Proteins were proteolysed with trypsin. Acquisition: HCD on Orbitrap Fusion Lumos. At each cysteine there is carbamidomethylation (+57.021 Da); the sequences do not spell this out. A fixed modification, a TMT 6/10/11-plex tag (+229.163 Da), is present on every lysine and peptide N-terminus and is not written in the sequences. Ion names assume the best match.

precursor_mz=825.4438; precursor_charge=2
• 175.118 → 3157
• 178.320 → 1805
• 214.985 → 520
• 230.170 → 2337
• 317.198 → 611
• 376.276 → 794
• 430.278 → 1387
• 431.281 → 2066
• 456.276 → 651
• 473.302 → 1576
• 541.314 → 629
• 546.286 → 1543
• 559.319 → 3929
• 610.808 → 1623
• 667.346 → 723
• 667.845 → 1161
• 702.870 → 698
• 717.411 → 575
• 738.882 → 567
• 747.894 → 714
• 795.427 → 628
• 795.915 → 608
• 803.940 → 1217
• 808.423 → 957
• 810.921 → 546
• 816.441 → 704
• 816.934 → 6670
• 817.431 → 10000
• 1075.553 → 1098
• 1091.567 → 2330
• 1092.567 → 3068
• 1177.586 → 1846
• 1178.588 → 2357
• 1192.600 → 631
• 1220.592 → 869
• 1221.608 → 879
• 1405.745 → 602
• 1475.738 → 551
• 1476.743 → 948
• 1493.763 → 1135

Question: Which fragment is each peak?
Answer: 817.431 is p-NH3 2+ isotope, 816.934 is p-NH3 2+, 559.319 is y5, 175.118 is y1, 1092.567 is b8 isotope, 1178.588 is y11 isotope, 230.170 is tag ion, 1091.567 is b8, 1177.586 is y11, 610.808 is b9 2+, 473.302 is b2, 546.286 is b8 2+, 430.278 is y4, 667.845 is b10 2+ isotope, 1220.592 is b9, 667.346 is b10 2+, 816.441 is p-H2O 2+, 702.870 is b11 2+, 456.276 is b2-NH3, 541.314 is y5-H2O, 317.198 is b1

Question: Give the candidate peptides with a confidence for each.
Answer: SRPTSFADELAAR (very high)